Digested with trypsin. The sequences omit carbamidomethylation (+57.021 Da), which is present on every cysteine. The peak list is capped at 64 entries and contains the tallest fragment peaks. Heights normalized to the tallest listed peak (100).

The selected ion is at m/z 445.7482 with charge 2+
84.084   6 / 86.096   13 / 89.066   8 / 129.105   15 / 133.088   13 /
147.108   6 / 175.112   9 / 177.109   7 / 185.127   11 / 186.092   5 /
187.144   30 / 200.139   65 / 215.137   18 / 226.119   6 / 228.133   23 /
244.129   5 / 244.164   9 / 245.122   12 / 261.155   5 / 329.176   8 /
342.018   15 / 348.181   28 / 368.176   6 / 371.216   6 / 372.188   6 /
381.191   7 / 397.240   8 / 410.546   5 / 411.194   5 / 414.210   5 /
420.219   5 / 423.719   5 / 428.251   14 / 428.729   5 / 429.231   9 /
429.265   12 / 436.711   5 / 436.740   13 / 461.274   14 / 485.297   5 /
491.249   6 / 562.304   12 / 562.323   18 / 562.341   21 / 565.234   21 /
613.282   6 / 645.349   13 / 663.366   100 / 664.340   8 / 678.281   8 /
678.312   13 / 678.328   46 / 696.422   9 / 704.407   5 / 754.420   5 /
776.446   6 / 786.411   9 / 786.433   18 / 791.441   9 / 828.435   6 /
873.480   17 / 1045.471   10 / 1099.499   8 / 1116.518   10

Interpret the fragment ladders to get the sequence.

The precursor at m/z 445.7482, charge 2+, has a neutral mass of 889.482 Da.

Reading from the C-terminal end, the y series starts at water plus a proton (19.018):
y2 261.155: +242.137 = a mass that would fit E + L/I, or K + N
y3 348.181: +87.026 = S
y4 461.274: +113.093 = L/I
y5 562.323: +101.049 = T
y6 663.366: +101.043 = T
y7 776.446: +113.080 = L/I
Beyond the last y ion, up to the whole peptide (MH+): 114.04 = N

b series, N-terminal end first, starting from the mass of a proton (1.007):
b2 228.133: +227.126 = a mass that would fit A + R, or L/I + N, or Q + V
b3 329.176: +101.043 = T

The steps fix NLTTLS<242.137>, where a mass stands for residues that they leave open. L stands for leucine or isoleucine, which have the same mass.

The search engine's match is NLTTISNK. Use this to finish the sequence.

Gap 242.137 -> NK (242.138)
Its calculated mass is 889.487 Da, and the precursor gives 889.482.

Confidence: 99%
Annotated peaks: y6 663.366, a2 200.139, y3 348.181, b2 228.133, y5 562.323, y4 461.274, precursor-H2O^2 436.740, y6-H2O 645.349, immonium L/I 86.096, b3 329.176, y7 776.446, y2-NH3 244.129, y2 261.155